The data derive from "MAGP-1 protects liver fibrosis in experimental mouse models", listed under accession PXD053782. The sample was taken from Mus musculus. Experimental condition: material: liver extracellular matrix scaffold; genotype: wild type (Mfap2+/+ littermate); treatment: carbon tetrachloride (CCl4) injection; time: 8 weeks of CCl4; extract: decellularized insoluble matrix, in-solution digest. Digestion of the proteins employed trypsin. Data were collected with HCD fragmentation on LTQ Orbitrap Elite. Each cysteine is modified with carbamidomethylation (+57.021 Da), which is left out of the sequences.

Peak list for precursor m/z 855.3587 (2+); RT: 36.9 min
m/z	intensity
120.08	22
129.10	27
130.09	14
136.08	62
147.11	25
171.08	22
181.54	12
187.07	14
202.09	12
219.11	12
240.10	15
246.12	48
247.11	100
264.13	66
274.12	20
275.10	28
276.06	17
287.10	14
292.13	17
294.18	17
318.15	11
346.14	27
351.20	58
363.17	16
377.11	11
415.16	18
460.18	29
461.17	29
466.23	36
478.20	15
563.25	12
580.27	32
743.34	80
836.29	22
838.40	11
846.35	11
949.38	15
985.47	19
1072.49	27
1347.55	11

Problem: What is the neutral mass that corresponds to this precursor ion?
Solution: 1708.703 Da, found by subtracting 1.00728 from the m/z and multiplying the difference by 2.

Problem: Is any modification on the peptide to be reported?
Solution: Modifications to report: none.

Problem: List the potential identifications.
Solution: {"QYADCSEIYNDGFK": "99%"}

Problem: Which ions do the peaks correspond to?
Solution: 120.08 immonium F; 129.10 y1-H2O; 130.09 y1-NH3; 136.08 immonium Y; 147.11 y1; 187.07 internal AD; 264.13 a2; 274.12 b2-H2O; 275.10 b2-NH3; 276.06 internal DC; 287.10 internal NDG; 292.13 b2; 294.18 y2; 346.14 b3-NH3; 351.20 y3; 363.17 b3; 460.18 b4-H2O; 461.17 b4-NH3; 466.23 y4; 478.20 b4; 563.25 y5-NH3; 580.27 y5; 743.34 y6; 836.29 b7-H2O; 838.40 y7-H2O; 846.35 precursor-H2O++; 949.38 b8-H2O; 985.47 y8; 1072.49 y9; 1347.55 y11

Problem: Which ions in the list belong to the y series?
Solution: y1, y2, y3, y4, y5, y6, y8, y9 and y11.

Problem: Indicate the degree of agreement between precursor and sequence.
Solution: The theoretical value, m/z 855.3592, yields a relative error of -0.6 ppm.

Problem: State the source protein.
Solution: Fibrinogen-like protein 1 (Fgl1, Q71KU9), residues 81 to 94.

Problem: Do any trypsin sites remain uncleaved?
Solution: No missed cleavages.